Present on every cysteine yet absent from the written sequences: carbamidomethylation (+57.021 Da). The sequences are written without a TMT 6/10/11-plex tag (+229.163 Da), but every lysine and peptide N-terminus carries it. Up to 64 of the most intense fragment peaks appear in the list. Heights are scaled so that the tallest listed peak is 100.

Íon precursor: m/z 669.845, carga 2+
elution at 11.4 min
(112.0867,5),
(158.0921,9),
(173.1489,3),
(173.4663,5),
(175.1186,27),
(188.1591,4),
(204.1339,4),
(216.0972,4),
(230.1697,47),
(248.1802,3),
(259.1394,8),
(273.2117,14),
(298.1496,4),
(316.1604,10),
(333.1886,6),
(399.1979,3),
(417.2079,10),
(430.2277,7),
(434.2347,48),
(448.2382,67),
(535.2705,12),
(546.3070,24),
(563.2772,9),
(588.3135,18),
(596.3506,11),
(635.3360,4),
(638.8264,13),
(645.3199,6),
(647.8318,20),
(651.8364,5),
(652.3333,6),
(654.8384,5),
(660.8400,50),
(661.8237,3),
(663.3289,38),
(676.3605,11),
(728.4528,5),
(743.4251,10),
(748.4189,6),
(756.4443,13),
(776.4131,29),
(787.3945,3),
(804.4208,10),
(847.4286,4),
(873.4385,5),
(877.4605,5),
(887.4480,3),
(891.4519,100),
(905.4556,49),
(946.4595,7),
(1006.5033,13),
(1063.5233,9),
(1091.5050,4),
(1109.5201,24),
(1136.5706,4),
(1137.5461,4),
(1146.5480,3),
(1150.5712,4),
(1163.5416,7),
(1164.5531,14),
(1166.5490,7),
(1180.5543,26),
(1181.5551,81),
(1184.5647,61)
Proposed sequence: W[+31.9898]SQIETGTR
ID confidence: 90%
Formula: C54[13C]4H92N15[15N]O20
Explained intensity: 58%
Cleavages seen: 8 of 8
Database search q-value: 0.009
Protein match: FAD-binding PCMH-type domain-containing protein (CTHT_0069200, G0SH96)
Species: Chaetomium thermophilum
Observed mass: 1337.675 Da
Fragment annotation: 112.0867 = imm R-NH3 | 158.0921 = y1-NH3 | 175.1186 = y1 | 216.0972 = internal-SQ | 230.1697 = cleaved tag | 259.1394 = y2-NH3 | 316.1604 = y3-NH3 | 333.1886 = y3 | 417.2079 = y4-NH3 | 434.2347 = y4 | 448.2382 = b1 | 535.2705 = b2 | 563.2772 = y5 | 635.3360 = a3 | 645.3199 = b3-H2O | 660.8400 = parent-H2O(2+) | 663.3289 = b3 | 676.3605 = y6 | 748.4189 = a4 | 776.4131 = b4 | 787.3945 = y7-NH3 | 804.4208 = y7 | 873.4385 = y8-H2O | 877.4605 = a5 | 887.4480 = b5-H2O | 891.4519 = y8 | 905.4556 = b5 | 1006.5033 = b6 | 1063.5233 = b7

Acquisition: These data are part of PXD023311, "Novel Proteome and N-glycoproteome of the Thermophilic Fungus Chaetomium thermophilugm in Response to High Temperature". Origin (species): Thermochaetoides thermophila. Sample details: strain: CGMCC 3.17990; material: mycelium; medium: CCM medium; time: 3 days growth; temperature: 30, 50 and 55 °C mixed in one TMT set; fraction: 16. The enzyme used for digestion was trypsin. Which instrument and fragmentation? Q Exactive Plus and HCD.